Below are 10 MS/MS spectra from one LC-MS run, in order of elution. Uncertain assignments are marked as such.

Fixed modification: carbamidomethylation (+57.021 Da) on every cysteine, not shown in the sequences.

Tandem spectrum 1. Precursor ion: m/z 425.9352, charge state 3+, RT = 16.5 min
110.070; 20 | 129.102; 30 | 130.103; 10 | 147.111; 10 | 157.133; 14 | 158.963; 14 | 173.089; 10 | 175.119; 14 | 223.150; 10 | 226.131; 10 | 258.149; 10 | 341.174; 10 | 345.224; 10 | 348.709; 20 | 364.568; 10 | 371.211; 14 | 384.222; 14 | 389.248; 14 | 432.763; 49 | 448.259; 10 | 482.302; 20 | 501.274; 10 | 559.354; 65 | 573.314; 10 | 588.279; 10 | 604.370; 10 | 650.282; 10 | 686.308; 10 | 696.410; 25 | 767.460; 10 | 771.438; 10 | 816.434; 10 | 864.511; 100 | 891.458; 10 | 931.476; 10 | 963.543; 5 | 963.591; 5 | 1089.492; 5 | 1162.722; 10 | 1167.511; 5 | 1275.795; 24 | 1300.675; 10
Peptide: LAKVPAHAVITR
Est. probability: 0.99
Mods: none; Bonds covered: 8 of 11
What each peak is:
175.119: y1
389.248: y3
559.354: y5
696.410: y6
348.709: y6++
767.460: y7
384.222: y7++
864.511: y8
432.763: y8++
963.591: y9
1162.722: y11
771.438: b8-NH3
157.133: a2
1275.795: precursor
110.070: H immonium

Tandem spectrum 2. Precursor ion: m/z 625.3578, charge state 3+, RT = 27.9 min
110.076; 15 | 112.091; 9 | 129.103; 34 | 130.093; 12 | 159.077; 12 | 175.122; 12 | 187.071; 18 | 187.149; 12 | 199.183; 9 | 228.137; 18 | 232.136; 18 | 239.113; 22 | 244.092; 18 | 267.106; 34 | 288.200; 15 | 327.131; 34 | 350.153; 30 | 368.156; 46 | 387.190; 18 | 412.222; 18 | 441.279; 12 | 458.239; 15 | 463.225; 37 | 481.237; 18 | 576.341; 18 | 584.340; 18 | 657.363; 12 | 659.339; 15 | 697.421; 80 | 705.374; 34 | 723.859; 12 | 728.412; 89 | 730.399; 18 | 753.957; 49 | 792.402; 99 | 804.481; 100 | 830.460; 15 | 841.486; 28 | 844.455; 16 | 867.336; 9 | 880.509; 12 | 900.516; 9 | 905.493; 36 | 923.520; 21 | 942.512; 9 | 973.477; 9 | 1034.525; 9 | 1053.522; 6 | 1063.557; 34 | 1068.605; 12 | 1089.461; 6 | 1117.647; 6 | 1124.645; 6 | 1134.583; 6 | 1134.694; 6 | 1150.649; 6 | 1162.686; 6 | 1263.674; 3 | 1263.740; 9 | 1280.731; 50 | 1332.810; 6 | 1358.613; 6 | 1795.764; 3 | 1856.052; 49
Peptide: [Acetyl]-SHTILLVQPTKRPEGR
Est. probability: 0.99
Mods: acetylation on the N-terminus; Bonds covered: 9 of 15
What each peak is:
175.122: y1
232.136: y2
458.239: y4
1068.605: y9
584.340: y10++
1280.731: y11
697.421: y12++
753.957: y13++
804.481: y14++
267.106: b2
368.156: b3
481.237: b4
923.520: y8-NH3
1150.649: y10-NH3
1263.740: y11-NH3
463.225: b4-H2O
841.486: b15-H2O++
239.113: a2
159.077: int. EG-CO
187.071: int. EG

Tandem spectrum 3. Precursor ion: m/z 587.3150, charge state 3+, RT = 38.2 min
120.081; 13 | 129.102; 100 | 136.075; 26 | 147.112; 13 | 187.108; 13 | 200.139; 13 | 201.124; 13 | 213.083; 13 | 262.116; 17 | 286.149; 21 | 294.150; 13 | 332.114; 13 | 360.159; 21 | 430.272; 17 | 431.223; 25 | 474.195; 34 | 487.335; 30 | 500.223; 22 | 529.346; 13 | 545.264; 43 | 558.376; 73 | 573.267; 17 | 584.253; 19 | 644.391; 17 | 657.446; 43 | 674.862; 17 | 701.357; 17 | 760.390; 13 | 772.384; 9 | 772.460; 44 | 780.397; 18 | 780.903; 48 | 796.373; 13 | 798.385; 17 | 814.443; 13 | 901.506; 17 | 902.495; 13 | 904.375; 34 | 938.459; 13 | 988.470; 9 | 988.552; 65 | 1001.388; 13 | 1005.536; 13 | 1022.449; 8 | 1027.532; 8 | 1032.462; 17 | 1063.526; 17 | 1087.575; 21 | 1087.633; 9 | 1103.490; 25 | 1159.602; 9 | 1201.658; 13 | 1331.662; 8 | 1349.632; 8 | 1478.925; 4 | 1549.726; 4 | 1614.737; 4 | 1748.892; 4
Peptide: AKPDFNVSEDVAALRK
Est. probability: 0.99
Mods: none; Bonds covered: 10 of 15
What each peak is:
147.112: y1
487.335: y4
558.376: y5
657.446: y6
772.460: y7
901.506: y8
988.552: y9
1201.658: y11
674.862: y12++
780.903: y14++
200.139: b2
772.384: b7
988.470: b9
1103.490: b10
129.102: y1-H2O
474.195: int. PDFN
573.267: int. PDFNV
120.081: F immonium

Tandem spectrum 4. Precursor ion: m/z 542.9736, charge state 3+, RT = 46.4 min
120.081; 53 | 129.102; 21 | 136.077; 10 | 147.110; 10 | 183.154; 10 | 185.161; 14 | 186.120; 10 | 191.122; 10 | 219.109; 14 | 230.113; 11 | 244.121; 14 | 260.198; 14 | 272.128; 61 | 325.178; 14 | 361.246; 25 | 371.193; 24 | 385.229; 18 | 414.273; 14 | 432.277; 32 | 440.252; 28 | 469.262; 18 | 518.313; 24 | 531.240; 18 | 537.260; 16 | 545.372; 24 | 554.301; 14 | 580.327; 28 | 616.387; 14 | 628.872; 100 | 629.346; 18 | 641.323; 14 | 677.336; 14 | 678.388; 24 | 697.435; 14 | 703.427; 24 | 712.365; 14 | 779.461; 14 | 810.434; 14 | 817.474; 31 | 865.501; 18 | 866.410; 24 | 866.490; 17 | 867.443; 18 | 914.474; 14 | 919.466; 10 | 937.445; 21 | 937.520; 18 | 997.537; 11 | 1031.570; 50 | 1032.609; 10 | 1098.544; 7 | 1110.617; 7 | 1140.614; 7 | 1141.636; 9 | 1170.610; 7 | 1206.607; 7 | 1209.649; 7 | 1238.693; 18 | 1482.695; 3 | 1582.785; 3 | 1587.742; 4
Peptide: GDVVPKDVNSAIATIK
Est. probability: 0.99
Mods: none; Bonds covered: 11 of 15
What each peak is:
147.110: y1
260.198: y2
361.246: y3
432.277: y4
545.372: y5
703.427: y7
817.474: y8
1031.570: y10
580.327: y11++
628.872: y12++
678.388: y13++
272.128: b3
371.193: b4
810.434: b8
129.102: y1-H2O
414.273: y4-H2O
1141.636: y11-H2O
1238.693: y12-H2O
440.252: int. VPKD
641.323: int. PKDVNS

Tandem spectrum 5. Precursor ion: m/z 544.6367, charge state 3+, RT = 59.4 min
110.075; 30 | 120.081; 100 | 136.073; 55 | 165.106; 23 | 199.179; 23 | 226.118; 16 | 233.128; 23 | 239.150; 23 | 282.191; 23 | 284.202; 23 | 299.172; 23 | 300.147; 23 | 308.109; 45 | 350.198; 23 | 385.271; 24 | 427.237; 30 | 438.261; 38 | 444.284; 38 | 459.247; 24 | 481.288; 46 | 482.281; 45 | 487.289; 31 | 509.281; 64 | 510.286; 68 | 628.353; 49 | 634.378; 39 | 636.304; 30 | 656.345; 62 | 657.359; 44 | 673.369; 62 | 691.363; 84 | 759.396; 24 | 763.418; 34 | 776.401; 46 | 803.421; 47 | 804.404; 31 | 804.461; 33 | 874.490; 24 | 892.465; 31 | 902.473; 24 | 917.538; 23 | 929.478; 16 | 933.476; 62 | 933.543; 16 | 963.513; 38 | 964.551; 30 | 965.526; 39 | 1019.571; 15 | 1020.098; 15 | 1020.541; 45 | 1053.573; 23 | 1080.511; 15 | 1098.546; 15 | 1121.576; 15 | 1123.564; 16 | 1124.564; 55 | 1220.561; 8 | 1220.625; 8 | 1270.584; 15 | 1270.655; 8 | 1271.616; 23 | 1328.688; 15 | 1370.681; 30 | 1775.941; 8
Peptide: GIQIVTSPYTIHFR
Est. probability: 0.99
Mods: none; Bonds covered: 7 of 13
What each peak is:
459.247: y3
673.369: y5
933.476: y7
1020.541: y8
1121.576: y9
1220.625: y10
299.172: b3
656.345: y5-NH3
120.081: F immonium
136.073: Y immonium

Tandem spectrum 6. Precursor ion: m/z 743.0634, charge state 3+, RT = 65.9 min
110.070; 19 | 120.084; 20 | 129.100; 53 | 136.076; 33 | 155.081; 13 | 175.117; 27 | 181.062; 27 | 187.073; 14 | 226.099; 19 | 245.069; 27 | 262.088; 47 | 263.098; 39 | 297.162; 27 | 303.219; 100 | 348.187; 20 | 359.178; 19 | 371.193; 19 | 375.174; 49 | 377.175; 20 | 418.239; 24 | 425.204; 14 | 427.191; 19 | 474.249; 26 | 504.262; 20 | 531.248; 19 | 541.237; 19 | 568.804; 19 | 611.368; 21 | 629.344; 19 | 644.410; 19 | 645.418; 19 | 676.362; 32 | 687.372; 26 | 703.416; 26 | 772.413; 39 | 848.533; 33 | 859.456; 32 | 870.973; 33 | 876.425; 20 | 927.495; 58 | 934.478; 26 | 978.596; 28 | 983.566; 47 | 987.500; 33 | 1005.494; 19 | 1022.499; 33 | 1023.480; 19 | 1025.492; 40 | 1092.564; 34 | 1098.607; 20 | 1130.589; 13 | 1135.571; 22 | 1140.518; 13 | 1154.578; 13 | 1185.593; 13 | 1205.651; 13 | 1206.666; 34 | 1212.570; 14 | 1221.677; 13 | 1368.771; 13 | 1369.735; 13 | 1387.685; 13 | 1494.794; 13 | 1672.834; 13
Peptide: KLGGSLTDSYLDEGFLLDKR
Est. probability: 0.90
Mods: none; Bonds covered: 8 of 19
What each peak is:
175.117: y1
303.219: y2
418.239: y3
644.410: y5
1092.564: y9
1205.651: y10
772.413: b8
859.456: b9
1022.499: b10
1005.494: b10-NH3
120.084: F immonium
136.076: Y immonium

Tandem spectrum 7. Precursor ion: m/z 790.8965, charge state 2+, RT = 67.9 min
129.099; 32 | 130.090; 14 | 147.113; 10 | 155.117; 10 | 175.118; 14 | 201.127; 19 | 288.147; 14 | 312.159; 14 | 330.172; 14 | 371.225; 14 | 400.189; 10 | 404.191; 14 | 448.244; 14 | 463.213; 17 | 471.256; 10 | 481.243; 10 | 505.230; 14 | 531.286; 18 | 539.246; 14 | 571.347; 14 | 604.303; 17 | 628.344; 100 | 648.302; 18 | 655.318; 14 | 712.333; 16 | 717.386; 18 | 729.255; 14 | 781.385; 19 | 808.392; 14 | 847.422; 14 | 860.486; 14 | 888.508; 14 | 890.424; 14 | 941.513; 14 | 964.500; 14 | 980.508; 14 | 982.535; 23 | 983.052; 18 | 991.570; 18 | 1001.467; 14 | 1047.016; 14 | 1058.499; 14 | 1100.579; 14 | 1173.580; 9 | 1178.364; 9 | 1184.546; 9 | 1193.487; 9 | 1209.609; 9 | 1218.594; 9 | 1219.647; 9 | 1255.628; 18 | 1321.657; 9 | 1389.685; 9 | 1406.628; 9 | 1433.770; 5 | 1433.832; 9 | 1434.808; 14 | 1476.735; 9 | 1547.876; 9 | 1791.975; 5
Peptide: unidentified

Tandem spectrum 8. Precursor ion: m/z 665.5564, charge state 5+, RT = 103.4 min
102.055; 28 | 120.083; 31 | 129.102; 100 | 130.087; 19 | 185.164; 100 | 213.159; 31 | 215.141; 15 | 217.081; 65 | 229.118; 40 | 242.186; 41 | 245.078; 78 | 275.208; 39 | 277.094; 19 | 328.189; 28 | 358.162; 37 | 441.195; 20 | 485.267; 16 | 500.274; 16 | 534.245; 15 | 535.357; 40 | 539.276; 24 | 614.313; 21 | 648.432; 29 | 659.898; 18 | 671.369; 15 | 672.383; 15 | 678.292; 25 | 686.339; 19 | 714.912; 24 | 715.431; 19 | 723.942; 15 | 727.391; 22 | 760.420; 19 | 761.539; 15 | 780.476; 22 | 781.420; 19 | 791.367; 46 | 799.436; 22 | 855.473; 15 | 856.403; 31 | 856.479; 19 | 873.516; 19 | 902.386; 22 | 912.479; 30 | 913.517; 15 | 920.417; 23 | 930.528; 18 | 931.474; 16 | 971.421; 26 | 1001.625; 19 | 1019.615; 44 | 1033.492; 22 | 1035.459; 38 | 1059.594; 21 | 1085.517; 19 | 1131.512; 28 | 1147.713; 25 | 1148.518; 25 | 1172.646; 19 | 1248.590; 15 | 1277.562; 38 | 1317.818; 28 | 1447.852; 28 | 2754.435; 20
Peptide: TFSWTAPSWWNDLPISIRTSESLLIFKK
Est. probability: 0.60
What each peak is:
275.208: y2
535.357: y4
648.432: y5
761.539: y6
791.367: b7
129.102: y1-H2O
130.087: y1-NH3
102.055: E immonium
120.083: F immonium

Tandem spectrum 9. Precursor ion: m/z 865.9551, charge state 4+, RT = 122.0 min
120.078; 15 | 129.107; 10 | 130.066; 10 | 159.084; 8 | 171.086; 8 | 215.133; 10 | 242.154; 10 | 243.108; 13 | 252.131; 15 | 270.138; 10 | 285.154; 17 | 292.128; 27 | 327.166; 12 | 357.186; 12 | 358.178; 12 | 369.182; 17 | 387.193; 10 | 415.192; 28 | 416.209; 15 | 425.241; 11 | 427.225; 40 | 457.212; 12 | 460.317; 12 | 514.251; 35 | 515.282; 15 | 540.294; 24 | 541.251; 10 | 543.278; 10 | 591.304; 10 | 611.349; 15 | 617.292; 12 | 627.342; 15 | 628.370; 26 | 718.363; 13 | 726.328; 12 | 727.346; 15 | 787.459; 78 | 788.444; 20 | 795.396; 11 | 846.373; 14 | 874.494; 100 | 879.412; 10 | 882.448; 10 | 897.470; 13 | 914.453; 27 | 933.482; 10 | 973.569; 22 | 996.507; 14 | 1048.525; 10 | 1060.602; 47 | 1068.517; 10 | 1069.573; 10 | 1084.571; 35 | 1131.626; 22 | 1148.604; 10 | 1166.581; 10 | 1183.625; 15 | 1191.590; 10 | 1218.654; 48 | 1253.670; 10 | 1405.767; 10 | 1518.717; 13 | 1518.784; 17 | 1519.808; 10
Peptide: VSTLNINGDVAVNLSGFLQNWSASVSPTEVITK
Est. probability: 0.90
Mods: none; Bonds covered: 13 of 32
What each peak is:
460.317: y4
787.459: y7
874.494: y8
973.569: y9
1060.602: y10
1131.626: y11
1218.654: y12
1518.784: y14
515.282: b5
628.370: b6
914.453: b9
1084.571: b11
1183.625: b12
611.349: b6-NH3
996.507: b10-NH3
243.108: int. QN
292.128: int. SGF
120.078: F immonium

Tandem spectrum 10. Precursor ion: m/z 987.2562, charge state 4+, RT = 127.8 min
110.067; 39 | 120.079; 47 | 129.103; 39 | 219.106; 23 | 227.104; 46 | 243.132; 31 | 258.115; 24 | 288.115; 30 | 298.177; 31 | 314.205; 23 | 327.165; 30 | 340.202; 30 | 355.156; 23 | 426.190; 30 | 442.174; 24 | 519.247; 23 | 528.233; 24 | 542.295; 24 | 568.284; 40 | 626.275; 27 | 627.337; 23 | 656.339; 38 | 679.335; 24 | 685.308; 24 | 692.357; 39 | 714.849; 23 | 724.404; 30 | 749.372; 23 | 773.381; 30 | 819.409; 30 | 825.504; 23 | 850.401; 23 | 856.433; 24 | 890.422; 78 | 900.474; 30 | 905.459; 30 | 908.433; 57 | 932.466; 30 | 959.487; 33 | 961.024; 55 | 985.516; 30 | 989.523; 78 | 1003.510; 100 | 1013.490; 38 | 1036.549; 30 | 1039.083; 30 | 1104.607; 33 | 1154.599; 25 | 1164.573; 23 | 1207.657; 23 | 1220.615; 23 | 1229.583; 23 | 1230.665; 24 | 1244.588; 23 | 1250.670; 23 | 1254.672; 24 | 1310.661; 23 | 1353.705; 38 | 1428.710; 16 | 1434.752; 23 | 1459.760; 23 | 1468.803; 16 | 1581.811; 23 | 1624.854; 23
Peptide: AILGGEYDALPEQAFYMVGPIEEVVLKAEKLAEEHS
Est. probability: 0.90
Mods: none; Bonds covered: 10 of 35
What each peak is:
685.308: y6
1013.490: y9
1254.672: y11
961.024: y17++
989.523: y18++
1039.083: y19++
890.422: b9
1003.510: b10
1229.583: b12
1428.710: b14
985.516: b10-H2O
120.079: F immonium

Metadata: This one is from Cyprinus carpio. Recorded for this sample: material: skin mucus; treatment: Ichthyophthirius multifiliis exposure by cohabitation; time: 1 day post-exposure; group: exposed 1 day. The digestion used trypsin. The spectra were recorded on TripleTOF 5600.